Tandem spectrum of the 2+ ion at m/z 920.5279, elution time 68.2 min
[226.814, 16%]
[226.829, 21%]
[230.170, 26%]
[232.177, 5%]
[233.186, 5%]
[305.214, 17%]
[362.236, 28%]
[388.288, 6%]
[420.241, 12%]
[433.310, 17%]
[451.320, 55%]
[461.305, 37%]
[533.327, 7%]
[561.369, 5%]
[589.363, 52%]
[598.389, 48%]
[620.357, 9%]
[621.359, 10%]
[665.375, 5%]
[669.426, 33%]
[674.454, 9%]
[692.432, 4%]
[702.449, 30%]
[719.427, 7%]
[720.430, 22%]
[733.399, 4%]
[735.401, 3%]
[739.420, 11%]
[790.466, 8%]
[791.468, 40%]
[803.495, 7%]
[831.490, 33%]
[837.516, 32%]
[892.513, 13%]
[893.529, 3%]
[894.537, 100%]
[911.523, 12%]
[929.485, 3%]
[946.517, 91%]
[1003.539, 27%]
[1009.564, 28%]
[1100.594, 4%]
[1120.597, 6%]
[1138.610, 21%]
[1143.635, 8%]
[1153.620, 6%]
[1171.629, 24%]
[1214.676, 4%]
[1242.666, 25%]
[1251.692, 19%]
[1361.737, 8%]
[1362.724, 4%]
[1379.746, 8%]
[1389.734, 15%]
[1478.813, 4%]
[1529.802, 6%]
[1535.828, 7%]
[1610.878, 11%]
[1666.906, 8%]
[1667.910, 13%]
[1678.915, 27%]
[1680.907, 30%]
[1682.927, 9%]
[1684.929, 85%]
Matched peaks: y6 at 894.537, b6 at 946.517, y1 at 451.320, b3 at 589.363, y2 at 598.389, b2 at 461.305, y3 at 669.426, b5 at 831.490, y5 at 837.516, b4 at 702.449, b1 at 362.236, y7 at 1009.564, b7 at 1003.539, b10 at 1242.666, b9 at 1171.629, y8 at 1138.610, y9 at 1251.692, a2 at 433.310, cleaved tag at 305.214, b11 at 1389.734, p-H2O 2+ at 911.523, a4 at 674.454, y10 at 1379.746, y10-H2O at 1361.737, a9 at 1143.635, a5 at 803.495, y8-H2O at 1120.597, b9-H2O at 1153.620, a3 at 561.369, b8 at 1100.594, y11 at 1478.813, a10 at 1214.676, y10-NH3 at 1362.724, b6-NH3 at 929.485
Sequence: [TMTpro]-GVQLEDGPAAFK[TMTpro]
Confidence: 0.99
Runners-up: none in contention
Error: +1.4 ppm | Intensity explained: 65% | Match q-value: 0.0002 | Precursor neutral mass: 1839.041 Da | Residues the ladder does not order: none

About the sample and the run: Protein digestion was performed with trypsin. Note that the instrument was Orbitrap Fusion Lumos.